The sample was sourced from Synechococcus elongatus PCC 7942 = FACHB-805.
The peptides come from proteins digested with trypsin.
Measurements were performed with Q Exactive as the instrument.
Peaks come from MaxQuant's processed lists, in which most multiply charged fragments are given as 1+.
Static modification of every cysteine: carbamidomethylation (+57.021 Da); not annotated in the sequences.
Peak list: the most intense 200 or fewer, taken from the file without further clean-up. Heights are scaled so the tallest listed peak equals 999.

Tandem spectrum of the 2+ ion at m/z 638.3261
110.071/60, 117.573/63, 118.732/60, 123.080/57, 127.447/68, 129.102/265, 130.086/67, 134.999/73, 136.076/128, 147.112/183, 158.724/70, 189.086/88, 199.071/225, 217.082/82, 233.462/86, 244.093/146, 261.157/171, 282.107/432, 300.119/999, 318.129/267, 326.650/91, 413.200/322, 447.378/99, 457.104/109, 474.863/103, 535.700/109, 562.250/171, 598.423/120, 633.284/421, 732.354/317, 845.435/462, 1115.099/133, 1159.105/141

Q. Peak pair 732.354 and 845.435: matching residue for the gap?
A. The two peaks differ by 113.081; this matches leucine or isoleucine (L/I), residue mass 113.084.

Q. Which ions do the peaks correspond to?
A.
147.112,y1 +K
261.157,y2 +N
562.250,y5 +GDE
633.284,y6 +A
732.354,y7 +V
845.435,y8 +I
217.082,b2 +DT
318.129,b3 +T
129.102,y1-H2O
130.086,y1-NH3
199.071,b2-H2O
300.119,b3-H2O
413.200,b4-H2O
189.086,a2
244.093,int(EN)

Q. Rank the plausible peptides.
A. DTTIIVAGDENK 99%

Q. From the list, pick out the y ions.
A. y1, y2, y5, y6, y7 and y8.

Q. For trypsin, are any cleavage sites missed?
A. Count: 0.

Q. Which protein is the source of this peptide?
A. Chaperonin GroEL 2 (groEL2, Q5N3T6, Synechococcus sp.), residues 327 to 338.